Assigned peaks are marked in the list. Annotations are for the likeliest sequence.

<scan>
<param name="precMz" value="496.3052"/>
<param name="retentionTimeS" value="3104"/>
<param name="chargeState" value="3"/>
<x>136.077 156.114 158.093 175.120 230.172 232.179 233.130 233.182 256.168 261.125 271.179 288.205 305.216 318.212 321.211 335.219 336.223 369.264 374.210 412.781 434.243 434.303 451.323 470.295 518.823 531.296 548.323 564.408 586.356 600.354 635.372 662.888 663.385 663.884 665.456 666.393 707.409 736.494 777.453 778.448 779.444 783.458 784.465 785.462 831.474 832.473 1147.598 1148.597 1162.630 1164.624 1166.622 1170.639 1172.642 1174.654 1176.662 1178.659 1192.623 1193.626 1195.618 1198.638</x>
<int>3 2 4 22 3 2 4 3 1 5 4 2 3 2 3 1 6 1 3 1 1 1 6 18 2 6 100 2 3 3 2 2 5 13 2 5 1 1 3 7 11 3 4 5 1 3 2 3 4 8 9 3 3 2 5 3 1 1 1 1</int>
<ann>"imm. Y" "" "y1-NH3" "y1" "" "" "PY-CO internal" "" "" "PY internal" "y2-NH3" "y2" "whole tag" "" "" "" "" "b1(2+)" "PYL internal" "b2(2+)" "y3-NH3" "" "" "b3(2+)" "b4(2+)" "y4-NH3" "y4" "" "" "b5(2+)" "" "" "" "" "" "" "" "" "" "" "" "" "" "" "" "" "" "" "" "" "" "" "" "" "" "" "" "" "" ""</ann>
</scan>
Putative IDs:
- [TMTpro]-K[TMTpro]SDPYLR: 99%
Modifications: a TMTpro tag on the N-terminus and a TMTpro tag on K1 | Share of listed intensity explained: 55% | Bond coverage: 6 of 6 | Measured neutral mass: 1485.894 Da

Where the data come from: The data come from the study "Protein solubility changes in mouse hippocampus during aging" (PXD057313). Taxonomy: Mus musculus. Experimental condition: run type: fraction series; material: hippocampus; fraction: 6. Proteins were cut into peptides with trypsin. MS instrument: Orbitrap Exploris 480 | fragmentation: HCD.